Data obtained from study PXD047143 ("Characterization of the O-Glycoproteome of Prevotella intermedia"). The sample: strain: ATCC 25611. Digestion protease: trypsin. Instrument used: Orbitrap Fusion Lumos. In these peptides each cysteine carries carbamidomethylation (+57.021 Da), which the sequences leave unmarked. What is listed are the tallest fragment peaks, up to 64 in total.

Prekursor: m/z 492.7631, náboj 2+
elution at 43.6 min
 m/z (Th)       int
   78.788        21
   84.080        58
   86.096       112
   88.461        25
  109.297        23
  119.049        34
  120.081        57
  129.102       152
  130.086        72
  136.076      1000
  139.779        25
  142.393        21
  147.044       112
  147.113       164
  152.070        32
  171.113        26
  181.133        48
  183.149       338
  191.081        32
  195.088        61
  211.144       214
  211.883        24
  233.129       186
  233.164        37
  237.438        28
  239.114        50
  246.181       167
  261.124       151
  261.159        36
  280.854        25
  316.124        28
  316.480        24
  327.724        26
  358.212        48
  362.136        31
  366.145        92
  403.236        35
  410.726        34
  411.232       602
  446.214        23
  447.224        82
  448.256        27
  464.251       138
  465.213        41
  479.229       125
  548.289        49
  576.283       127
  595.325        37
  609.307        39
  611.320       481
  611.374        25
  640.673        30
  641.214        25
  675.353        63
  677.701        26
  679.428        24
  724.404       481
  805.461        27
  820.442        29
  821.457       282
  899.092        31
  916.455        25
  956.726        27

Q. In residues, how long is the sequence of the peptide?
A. Residues: 7.

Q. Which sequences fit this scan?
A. YPLFW(diox)VK [0.90]

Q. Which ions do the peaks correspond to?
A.
mz,ion
84.08,imm(K-NH3)
86.10,imm(L/I)
120.08,imm(F)
129.10,y1-H2O
130.09,y1-NH3
136.08,imm(Y)
147.11,y1
183.15,internal PL-CO
211.14,internal PL
233.13,a2
233.16,internal LF-CO
246.18,y2
261.12,b2
261.16,internal LF
358.21,internal PLF
366.15,internal FW(diox)
411.23,y6++
447.22,y3-NH3
464.25,y3
465.21,internal FW(diox)V
479.23,internal LFW(diox)
576.28,internal PLFW(diox)
611.32,y4
675.35,internal PLFW(diox)V
724.40,y5
821.46,y6

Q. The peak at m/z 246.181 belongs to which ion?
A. Assignment for m/z 246.181: y2, i.e. the last 2 residues (VK), charge 1+.

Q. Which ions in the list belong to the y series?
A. y1, y2, y3, y4, y5 and y6.

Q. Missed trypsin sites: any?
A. No missed sites.